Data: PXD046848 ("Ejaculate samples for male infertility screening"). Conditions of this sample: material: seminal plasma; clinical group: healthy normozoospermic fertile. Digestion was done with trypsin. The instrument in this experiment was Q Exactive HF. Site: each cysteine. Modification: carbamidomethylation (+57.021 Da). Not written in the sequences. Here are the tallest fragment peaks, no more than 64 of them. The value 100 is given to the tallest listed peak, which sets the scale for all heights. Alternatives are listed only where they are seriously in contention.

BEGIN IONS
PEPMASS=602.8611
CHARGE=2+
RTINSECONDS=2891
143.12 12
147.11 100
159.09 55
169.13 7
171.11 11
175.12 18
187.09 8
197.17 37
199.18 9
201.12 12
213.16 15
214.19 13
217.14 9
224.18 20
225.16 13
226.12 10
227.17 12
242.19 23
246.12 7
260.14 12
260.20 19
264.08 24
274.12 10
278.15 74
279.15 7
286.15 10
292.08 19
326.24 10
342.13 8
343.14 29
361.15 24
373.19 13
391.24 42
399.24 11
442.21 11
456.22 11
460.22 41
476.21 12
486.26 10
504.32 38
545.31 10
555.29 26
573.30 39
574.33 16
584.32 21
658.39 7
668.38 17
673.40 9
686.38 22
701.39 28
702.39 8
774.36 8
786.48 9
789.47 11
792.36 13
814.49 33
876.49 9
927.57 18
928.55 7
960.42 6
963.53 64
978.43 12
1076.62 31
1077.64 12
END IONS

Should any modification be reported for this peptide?
No modifications to list.

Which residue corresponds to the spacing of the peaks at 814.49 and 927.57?
The gap amounts to 113.08; the matching residue is leucine or isoleucine (L/I) at residue mass 113.08.

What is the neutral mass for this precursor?
1203.708 Da, found by subtracting 1.00728 from the m/z and multiplying the difference by 2.

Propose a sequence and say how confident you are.
- KLSSWVLLMK (99%)

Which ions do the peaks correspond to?
147.11: y1, 278.15: y2, 391.24: y3, 504.32: y4, 789.47: y6, 876.49: y7, 963.53: y8, 1076.62: y9, 242.19: b2, 701.39: b6, 814.49: b7, 927.57: b8, 260.14: y2-18, 224.18: b2-18, 225.16: b2-17, 584.32: b5-18, 399.24: b7-17^2, 214.19: a2, 673.40: a6, 199.18: internal LL-28, 201.12: internal LS, 213.16: internal VL, 227.17: internal LL, 246.12: internal SW-28, 274.12: internal SW, 286.15: internal WV, 361.15: internal SSW, 373.19: internal SWV, 460.22: internal SSWV, 159.09: immonium W

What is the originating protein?
Alpha-1-antitrypsin (SERPINA1, P01009), residues 258 to 267.

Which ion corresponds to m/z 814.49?
m/z 814.49 is labelled b7, which refers to the first 7 residues (KLSSWVL), charge 1+.

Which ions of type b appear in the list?
b2, b6, b7 and b8.